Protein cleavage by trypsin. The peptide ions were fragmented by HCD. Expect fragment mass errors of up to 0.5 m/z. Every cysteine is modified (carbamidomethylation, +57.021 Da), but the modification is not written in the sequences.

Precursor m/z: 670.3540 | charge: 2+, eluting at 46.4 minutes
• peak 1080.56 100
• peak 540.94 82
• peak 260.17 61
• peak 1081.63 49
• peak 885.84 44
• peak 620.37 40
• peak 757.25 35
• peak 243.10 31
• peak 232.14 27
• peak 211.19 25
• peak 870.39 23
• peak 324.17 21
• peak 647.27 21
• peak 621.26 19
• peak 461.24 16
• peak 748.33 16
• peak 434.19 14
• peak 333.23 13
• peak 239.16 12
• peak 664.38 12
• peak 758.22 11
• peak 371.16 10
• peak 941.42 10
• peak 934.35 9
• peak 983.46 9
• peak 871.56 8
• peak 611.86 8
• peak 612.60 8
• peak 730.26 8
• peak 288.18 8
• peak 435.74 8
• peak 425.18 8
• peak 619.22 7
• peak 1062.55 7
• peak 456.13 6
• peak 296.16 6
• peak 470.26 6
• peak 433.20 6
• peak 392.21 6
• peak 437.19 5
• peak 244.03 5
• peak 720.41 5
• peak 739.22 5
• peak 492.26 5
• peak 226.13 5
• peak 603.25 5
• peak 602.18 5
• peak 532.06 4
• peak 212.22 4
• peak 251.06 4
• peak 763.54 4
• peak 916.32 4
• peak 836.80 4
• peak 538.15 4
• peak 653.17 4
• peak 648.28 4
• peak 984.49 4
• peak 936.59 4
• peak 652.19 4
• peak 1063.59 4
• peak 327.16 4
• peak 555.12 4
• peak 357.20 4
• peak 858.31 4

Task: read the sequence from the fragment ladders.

Converting the precursor at m/z 670.3540 (2+) to neutral mass gives 1338.693 Da.

Here is the y series, read from the C-terminus and starting from water plus a proton (19.018):
y2 333.23: +314.21 = a gap (could be K/Q + W, in either order)
y3 434.19: +100.96 = T
y4 620.37: +186.18 = W
y5 757.25: +136.88 = H
y6 870.39: +113.14 = L/I
y7 983.46: +113.07 = L/I
y8 1080.56: +97.10 = P
Last y -> MH+ (whole peptide): 259.14 = a gap (could be C(+57.02) + V, or K/Q + M, in either order)

We read the b series from the N-terminus, starting from a proton (1.007):
b2 260.17: +259.16 = a gap (could be C(+57.02) + V, or K/Q + M, in either order)
b3 357.20: +97.03 = P
b4 470.26: +113.06 = L/I
b6 720.41: +250.15 = a gap (could be H + L/I, or S + Y, in either order)

Result: <gap 259.16>PLLHWT<gap 314.21>, incomplete where a mass is shown. L = Leu or Ile.

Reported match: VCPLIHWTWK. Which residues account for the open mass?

VC(cam) weighs 259.099, for the gap of 259.16.
WK weighs 314.174, for the gap of 314.21.
The whole peptide comes to 1338.691 Da, against 1338.693 measured.

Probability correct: 0.99
Fragment assignments:
232.14 a2
260.17 b2
333.23 y2
357.20 b3
434.19 y3
435.74 y6^2
470.26 b4
492.26 y7^2
540.94 y8^2
602.18 y4-H2O
603.25 y4-NH3
620.37 y4
621.26 y4 M+1
720.41 b6
757.25 y5
758.22 y5 M+1
870.39 y6
871.56 y6 M+1
983.46 y7
984.49 y7 M+1
1062.55 y8-H2O
1080.56 y8
1081.63 y8 M+1